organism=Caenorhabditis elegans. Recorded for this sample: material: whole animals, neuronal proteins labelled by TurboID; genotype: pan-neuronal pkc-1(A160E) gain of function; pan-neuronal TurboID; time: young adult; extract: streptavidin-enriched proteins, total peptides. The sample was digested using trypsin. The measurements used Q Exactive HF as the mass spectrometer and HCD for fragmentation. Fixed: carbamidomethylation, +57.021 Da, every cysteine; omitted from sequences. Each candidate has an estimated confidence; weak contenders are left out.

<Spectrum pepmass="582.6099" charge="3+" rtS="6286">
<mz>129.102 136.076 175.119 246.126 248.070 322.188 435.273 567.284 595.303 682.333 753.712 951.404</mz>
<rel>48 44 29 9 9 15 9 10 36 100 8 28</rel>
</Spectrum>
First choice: GSTFKEGDEISCIFR (90%)
Modifications: only the fixed ones
Molecular formula: C75H116N20O26S
Calculated monoisotopic mass: 1744.8090 Da
Precursor mass error: -0.7 ppm
Cleavages seen: 6 of 14
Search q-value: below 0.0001
Source protein: Signal recognition particle 14 kDa protein (F25G6.8, O16927)
Taxon: Caenorhabditis elegans
Annotation:
175.119  y_1
322.188  y_2
435.273  y_3
595.303  y_4
682.333  y_5
951.404  b_9
248.070  int(SC)